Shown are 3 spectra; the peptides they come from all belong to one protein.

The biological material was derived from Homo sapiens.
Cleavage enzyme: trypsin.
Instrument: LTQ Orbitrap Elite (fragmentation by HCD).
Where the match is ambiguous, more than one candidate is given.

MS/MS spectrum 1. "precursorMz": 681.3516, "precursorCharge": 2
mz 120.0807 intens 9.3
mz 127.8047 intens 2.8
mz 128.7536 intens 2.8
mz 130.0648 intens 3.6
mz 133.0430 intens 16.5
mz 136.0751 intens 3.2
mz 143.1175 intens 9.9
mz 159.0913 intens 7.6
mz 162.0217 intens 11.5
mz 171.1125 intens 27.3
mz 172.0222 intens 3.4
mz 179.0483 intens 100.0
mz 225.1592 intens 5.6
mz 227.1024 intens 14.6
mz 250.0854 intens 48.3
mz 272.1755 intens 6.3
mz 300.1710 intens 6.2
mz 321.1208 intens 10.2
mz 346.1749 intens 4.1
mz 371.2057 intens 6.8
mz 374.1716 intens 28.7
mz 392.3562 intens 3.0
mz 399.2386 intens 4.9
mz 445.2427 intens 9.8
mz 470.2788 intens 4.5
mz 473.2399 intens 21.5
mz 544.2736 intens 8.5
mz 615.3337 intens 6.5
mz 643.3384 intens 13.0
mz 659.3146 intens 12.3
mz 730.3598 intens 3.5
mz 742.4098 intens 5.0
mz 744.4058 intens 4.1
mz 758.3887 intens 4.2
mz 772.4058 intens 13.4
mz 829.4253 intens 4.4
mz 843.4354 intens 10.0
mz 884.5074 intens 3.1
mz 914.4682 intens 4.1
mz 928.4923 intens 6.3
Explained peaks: 120.0807 (imm(F)), 133.0430 (imm(C(cam))), 143.1175 (a2), 159.0913 (imm(W)), 171.1125 (b2), 179.0483 (y1), 227.1024 (PE internal), 250.0854 (y2), 272.1755 (WL-CO internal), 300.1710 (WL internal), 321.1208 (y3), 371.2057 (WLA internal), 374.1716 (PEF internal), 399.2386 (VWL internal), 470.2788 (VWLA internal), 473.2399 (VPEF internal), 643.3384 (b6), 659.3146 (PEFVW internal), 742.4098 (b7), 772.4058 (PEFVWL internal), 928.4923 (b8)
Possible sequences:
1) VAVPEFVWLAAC[+57.0215] (prob. 99%)

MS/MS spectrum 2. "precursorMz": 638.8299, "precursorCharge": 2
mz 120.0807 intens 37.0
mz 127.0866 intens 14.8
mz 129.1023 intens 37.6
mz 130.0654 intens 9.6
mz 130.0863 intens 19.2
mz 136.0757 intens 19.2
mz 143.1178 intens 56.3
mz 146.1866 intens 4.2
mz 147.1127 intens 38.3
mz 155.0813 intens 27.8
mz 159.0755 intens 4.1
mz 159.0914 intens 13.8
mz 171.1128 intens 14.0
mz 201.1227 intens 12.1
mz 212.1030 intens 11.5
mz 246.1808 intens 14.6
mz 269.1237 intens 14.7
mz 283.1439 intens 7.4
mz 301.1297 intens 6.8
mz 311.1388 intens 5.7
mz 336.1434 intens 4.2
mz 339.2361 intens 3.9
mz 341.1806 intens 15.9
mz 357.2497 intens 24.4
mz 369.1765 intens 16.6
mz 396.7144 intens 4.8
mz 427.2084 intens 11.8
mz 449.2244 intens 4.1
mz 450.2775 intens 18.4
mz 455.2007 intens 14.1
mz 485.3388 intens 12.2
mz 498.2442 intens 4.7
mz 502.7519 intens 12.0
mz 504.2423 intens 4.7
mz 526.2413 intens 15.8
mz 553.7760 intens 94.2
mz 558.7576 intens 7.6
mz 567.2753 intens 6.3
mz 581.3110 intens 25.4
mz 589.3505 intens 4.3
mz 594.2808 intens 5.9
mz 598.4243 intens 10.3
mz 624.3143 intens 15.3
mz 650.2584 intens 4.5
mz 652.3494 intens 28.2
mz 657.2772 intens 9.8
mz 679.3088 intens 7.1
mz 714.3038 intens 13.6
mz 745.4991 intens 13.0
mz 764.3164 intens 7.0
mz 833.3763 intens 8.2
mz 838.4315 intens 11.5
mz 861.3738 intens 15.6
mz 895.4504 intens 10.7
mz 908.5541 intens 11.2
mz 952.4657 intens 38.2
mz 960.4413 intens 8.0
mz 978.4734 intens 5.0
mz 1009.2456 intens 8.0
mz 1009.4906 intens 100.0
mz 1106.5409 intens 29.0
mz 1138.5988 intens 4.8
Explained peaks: 120.0807 (imm(F)), 127.0866 (PG-CO internal), 129.1023 (y1-H2O), 130.0863 (y1-NH3), 143.1178 (a2), 147.1127 (y1), 155.0813 (PG internal), 159.0914 (imm(W)), 171.1128 (b2), 212.1030 (PGG internal), 246.1808 (y2), 269.1237 (PGGG internal), 301.1297 (GGW internal), 455.2007 (PGGGW internal), 526.2413 (PGGGWA internal), 553.7760 (y11 2+), 581.3110 (y5), 652.3494 (y6), 838.4315 (y7), 895.4504 (y8), 952.4657 (y9), 1009.4906 (y10), 1106.5409 (y11)
Possible sequences:
1) AVPGGGWAMGFVK (prob. 99%)

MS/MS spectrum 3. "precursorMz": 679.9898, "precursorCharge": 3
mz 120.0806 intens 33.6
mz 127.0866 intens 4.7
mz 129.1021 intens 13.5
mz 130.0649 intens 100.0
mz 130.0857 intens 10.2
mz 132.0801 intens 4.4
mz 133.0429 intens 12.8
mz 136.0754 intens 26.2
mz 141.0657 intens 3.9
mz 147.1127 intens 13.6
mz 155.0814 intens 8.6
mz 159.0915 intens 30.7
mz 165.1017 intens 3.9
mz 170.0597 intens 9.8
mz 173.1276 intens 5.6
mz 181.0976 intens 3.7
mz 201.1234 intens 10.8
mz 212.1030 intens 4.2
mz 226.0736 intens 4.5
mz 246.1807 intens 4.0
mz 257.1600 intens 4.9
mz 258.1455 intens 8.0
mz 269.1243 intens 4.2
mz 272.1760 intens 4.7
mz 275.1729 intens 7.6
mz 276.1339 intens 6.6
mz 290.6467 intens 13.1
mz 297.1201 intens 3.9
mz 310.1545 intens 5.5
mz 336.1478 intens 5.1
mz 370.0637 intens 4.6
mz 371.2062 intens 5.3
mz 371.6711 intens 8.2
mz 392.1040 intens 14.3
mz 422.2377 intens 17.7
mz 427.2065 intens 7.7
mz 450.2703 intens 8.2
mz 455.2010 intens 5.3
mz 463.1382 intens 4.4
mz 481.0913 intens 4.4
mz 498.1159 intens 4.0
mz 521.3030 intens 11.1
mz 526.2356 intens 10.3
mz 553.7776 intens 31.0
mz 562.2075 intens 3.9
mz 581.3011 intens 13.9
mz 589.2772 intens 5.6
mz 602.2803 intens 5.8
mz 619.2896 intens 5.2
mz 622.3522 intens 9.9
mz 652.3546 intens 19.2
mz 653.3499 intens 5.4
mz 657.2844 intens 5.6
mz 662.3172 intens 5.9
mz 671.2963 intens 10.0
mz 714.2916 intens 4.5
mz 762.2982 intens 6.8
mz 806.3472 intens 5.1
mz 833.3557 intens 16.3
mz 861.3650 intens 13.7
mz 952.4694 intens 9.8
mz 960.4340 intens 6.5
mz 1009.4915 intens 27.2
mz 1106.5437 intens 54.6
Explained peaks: 120.0806 (imm(F)), 129.1021 (y1-H2O), 130.0857 (y1-NH3), 133.0429 (imm(C(cam))), 147.1127 (y1), 159.0915 (imm(W)), 212.1030 (PGG internal), 246.1807 (y2), 269.1243 (PGGG internal), 272.1760 (a2), 371.2062 (b3), 392.1040 (AC[+57.0215]C[+57.0215] internal), 450.2703 (y4), 455.2010 (PGGGW internal), 553.7776 (y11 2+), 581.3011 (y5), 602.2803 (b5), 652.3546 (y6), 762.2982 (b6), 833.3557 (b7), 952.4694 (y9), 1009.4915 (y10), 1106.5437 (y11)
Possible sequences:
1) WLAAC[+57.0215]C[+57.0215]AVPGGGWAMGFVK (prob. 99%)

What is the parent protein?
Endonuclease domain-containing 1 protein (ENDOD1, O94919).

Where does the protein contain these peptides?
VAVPEFVWLAAC (213-224), WLAACCAVPGGGWAMGFVK (220-238), AVPGGGWAMGFVK (226-238).

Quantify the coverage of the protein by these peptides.
The covered part amounts to 26 of 500 residues (5%).